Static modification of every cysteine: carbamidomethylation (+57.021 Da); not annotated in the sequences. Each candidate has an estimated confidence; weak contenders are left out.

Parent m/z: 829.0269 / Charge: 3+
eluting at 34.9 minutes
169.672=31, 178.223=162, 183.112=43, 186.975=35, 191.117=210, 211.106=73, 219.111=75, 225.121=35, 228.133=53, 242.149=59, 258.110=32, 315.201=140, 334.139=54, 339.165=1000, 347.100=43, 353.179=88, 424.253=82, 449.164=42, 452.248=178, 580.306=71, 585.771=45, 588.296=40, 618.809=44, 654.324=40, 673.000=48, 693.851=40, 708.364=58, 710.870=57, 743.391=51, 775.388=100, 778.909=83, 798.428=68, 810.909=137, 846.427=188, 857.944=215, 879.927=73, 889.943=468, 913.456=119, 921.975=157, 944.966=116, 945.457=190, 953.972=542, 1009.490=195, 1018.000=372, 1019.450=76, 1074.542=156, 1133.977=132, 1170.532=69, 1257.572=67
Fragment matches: y3 (315.20); y6 (588.30); y8 (798.43); y11 (1170.53); y11 2+ (585.77); y12 (1257.57); y21 2+ (1133.98); b2 (219.11); b3 (334.14); b4 (449.16); a2 (191.12)
Top hit: AFDDYAADCAKSPDCPLGTDPAK
How sure: 0.90
Modifications: only the fixed ones | Precursor mass error: +0.6 ppm | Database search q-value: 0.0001 | Protein: Tripeptidyl-peptidase B Serine peptidase MEROPS family S33 (MSMEI_4195, I7G4U3) | Residues: 271-293 | Neutral mass: 2484.059 Da

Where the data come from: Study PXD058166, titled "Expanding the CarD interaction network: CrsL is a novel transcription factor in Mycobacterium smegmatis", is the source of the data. Species: Mycolicibacterium smegmatis. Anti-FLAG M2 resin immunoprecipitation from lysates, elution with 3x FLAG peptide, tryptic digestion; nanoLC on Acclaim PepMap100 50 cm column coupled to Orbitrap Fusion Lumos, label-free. Sample details: material: cells; genotype: ApeB-FLAG; treatment: anhydrotetracycline induction; dose: 10 ng/mL anhydrotetracycline; time: stationary phase (24 h); medium: Middlebrook 7H9 with 0.2% glycerol and 0.05% Tween 80; extract: anti-FLAG immunoprecipitation eluate. Proteins were subjected to digestion with trypsin. Mass spectrometer Orbitrap Fusion Lumos, fragmentation HCD.